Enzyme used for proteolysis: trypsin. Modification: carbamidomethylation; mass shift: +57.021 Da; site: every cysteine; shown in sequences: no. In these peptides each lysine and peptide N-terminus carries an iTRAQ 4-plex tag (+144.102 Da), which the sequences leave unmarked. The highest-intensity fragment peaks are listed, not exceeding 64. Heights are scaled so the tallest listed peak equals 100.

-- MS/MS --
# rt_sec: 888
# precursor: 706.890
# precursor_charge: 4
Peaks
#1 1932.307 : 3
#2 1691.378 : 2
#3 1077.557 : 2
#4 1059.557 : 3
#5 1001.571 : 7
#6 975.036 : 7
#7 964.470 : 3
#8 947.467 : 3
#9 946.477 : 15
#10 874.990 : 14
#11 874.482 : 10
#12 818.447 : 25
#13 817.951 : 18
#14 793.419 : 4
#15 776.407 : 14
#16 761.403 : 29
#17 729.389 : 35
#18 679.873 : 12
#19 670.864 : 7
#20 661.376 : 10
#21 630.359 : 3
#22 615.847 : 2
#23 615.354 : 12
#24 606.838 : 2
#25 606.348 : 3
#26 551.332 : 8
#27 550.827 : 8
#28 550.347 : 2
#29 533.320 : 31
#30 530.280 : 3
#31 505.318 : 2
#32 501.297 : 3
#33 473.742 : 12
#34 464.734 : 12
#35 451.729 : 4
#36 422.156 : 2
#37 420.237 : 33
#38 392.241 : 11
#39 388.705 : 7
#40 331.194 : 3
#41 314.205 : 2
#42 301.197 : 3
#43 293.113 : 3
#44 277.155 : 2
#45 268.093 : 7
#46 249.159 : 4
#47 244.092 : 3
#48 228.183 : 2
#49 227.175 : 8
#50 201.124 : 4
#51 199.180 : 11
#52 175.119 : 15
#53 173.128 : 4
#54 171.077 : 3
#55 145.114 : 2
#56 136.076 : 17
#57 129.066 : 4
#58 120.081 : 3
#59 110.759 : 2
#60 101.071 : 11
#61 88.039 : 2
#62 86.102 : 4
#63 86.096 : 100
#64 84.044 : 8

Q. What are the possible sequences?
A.
* AGFIQDTSLILYEEVKPNLTER	0.99

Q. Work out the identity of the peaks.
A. 175.119 is y1, 729.389 is y6, 1001.571 is y7, 501.297 is y7++, 550.827 is y8++, 615.354 is y9++, 679.873 is y10++, 761.403 is y11++, 817.951 is y12++, 874.482 is y13++, 420.237 is b3, 533.320 is b4, 661.376 is b5, 776.407 is b6, 964.470 is b8, 1077.557 is b9, 606.348 is y9-H2O++, 606.838 is y9-NH3++, 670.864 is y10-H2O++, 946.477 is b8-H2O, 947.467 is b8-NH3, 1059.557 is b9-H2O, 392.241 is a3, 173.128 is internal SL-CO, 199.180 is internal LI-CO, 201.124 is internal SL, 227.175 is internal LI, 244.092 is internal QD, 249.159 is internal LY-CO, 277.155 is internal LY, 293.113 is internal YE, 314.205 is internal SLI, 422.156 is internal YEE, 630.359 is internal EEVK, 84.044 is imm(E-H2O), 86.096 is imm(L/I), 88.039 is imm(D), 101.071 is imm(Q), 120.081 is imm(F), 136.076 is imm(Y), 551.332 is y8++ iso1, 818.447 is y12++ iso1, 874.990 is y13++ iso1

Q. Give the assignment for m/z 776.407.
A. m/z 776.407 is due to b6, that is, the first 6 residues (AGFIQD), charge 1+.

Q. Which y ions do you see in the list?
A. y1, y6, y7, y8, y9, y10, y11, y12 and y13.

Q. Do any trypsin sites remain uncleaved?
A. None present.

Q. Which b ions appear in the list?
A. b3, b4, b5, b6, b8 and b9.